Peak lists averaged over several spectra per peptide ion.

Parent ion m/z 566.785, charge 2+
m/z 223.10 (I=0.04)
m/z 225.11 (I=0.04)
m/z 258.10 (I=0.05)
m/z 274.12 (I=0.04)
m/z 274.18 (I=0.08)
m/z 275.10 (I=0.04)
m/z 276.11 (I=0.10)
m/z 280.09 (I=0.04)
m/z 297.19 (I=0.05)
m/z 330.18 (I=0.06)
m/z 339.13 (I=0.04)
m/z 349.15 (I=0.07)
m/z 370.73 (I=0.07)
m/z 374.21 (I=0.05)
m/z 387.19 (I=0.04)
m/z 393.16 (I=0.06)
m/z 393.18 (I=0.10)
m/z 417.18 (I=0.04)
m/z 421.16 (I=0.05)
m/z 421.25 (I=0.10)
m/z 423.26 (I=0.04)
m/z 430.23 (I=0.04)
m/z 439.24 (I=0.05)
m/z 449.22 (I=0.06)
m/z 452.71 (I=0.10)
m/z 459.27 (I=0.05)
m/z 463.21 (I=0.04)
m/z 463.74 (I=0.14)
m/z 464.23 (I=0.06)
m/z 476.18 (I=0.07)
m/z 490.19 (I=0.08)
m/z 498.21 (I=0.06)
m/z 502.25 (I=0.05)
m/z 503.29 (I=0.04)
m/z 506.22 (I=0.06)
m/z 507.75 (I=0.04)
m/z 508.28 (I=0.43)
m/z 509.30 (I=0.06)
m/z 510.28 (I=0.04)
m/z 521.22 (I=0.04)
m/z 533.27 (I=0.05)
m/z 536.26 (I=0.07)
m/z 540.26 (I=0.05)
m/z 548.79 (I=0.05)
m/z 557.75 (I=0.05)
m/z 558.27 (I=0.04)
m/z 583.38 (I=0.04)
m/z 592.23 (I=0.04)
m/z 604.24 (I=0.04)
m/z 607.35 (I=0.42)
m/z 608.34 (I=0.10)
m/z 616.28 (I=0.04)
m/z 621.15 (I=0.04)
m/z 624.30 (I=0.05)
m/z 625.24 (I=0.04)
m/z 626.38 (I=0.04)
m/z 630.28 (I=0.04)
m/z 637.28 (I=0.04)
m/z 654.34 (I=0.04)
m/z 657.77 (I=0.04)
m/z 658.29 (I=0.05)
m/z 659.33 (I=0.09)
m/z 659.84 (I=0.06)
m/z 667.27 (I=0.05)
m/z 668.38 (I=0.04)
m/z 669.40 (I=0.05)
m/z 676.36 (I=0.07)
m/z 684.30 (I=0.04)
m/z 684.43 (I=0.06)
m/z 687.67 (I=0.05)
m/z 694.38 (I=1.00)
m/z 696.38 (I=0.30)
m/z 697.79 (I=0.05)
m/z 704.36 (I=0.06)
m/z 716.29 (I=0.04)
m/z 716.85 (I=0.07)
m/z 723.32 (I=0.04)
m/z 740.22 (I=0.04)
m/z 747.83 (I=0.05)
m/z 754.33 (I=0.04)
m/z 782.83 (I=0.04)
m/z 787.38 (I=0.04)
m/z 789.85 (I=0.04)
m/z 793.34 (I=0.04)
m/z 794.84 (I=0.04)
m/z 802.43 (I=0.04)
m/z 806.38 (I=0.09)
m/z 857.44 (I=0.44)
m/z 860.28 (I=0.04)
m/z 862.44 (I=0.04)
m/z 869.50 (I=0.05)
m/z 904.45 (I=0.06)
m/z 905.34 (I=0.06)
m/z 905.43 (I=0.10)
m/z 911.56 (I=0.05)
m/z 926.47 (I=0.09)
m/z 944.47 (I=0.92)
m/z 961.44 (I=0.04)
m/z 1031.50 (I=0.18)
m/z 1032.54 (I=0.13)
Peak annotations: 274.18 -> y2; 421.25 -> y3; 508.28 -> y4; 607.35 -> y5; 694.38 -> y6; 857.44 -> y7; 944.47 -> y8; 1031.50 -> y9; 276.11 -> b3; 676.36 -> y6-H2O; 926.47 -> y8-H2O; 463.74 -> y8-H2O 2+; 464.23 -> y8-NH3 2+; 507.75 -> y9-NH3 2+; 258.10 -> b3-H2O; 421.16 -> b4-H2O; 558.27 -> p-NH3 2+; 509.30 -> y4 13C; 608.34 -> y5 13C
Suggested sequence: TSSYSVSFVR - 0.99
Modifications: none
Formula: C50H77N13O17
Monoisotopic mass: 1131.5560 Da
Matched intensity: 50%
Bonds covered: 8 of 9

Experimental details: The sample analysed here came from Zea mays. The data were collected using CID fragmentation.